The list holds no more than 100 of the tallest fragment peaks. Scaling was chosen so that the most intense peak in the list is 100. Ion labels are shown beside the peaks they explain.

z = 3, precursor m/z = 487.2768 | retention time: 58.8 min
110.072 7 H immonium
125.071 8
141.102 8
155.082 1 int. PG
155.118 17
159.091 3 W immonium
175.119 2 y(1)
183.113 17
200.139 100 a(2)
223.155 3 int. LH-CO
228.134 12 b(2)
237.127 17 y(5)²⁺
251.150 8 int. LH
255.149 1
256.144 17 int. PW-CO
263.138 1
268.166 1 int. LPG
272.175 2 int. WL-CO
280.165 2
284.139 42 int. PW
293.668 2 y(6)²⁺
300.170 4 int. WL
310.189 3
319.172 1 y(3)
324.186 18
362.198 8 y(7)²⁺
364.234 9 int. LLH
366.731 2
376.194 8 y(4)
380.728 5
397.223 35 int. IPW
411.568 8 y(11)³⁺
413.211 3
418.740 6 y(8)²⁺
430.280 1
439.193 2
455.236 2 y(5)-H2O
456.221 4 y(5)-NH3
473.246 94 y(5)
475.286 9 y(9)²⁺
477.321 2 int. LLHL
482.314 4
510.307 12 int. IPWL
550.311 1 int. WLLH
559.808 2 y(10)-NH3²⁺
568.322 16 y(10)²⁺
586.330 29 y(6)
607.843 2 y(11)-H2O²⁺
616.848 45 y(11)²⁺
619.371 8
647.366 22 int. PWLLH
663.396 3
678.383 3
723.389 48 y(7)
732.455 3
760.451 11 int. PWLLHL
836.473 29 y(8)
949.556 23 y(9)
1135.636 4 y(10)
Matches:
  NIPWLLHLPGSGR (0.99)
Calculated monoisotopic mass: 1458.8096 Da; Intensity explained: 86%; Bond coverage: 10 of 12; Source protein: Gamma-glutamylaminecyclotransferase (GGACT, Q9BVM4); Position in protein: 49-61; Precursor neutral mass: 1458.809 Da; Order not shown by the fragments: N1-I2, S11-G12

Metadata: The material is from Homo sapiens. Precursor fragmentation: HCD.